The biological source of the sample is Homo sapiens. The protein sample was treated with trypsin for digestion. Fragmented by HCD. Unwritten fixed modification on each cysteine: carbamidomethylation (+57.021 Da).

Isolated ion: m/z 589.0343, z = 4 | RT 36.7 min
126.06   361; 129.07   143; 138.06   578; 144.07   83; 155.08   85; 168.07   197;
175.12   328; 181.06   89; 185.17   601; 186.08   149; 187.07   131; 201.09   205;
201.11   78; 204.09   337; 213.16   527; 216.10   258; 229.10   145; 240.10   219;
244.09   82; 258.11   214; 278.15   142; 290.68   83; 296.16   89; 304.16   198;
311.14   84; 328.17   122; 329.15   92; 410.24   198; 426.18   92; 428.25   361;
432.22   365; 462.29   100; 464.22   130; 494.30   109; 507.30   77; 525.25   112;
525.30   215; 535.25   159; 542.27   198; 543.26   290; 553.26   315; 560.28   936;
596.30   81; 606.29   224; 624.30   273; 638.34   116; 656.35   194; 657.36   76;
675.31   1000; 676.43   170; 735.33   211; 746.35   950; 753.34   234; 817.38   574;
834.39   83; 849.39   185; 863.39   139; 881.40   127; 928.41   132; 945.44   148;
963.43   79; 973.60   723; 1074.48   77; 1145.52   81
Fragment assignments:
  175.12 y1 +R
  304.16 y2 +E
  432.22 y3 +Q
  560.28 y4 +Q
  675.31 y5 +D
  746.35 y6 +A
  817.38 y7 +A
  945.44 y8 +Q
  1074.48 y9 +E
  1145.52 y10 +A
  849.39 y16^2
  213.16 b2 +VL
  428.25 b4 +SQ
  525.30 b5 +P
  656.35 b6 +M
  542.27 y4-H2O
  543.26 y4-NH3
  928.41 y8-NH3
  464.22 y8-H2O^2
  410.24 b4-H2O
  185.17 a2
  129.07 int. AG
  187.07 int. GE
  201.09 int. EA
  201.11 int. PM-CO
  216.10 int. SQ
  229.10 int. PM
  240.10 int. EQ-H2O
  244.09 int. DQ
  258.11 int. EQ
  278.15 int. PPT-H2O
  296.16 int. PPT
  311.14 int. AEQ-H2O
  329.15 int. AEQ
  553.26 int. PPTAGE
Best hit: VLSQPMPPTAGEAEQAADQQER (confidence 0.99)
Formula: C97H157N29O37S
Calculated monoisotopic mass: 2352.1016 Da
Protein: Hsp70-binding protein 1 (HSPBP1, Q9NZL4)
Organism: Homo sapiens
Stretches of unproven order: V1-L2, S3-Q4, P7-E12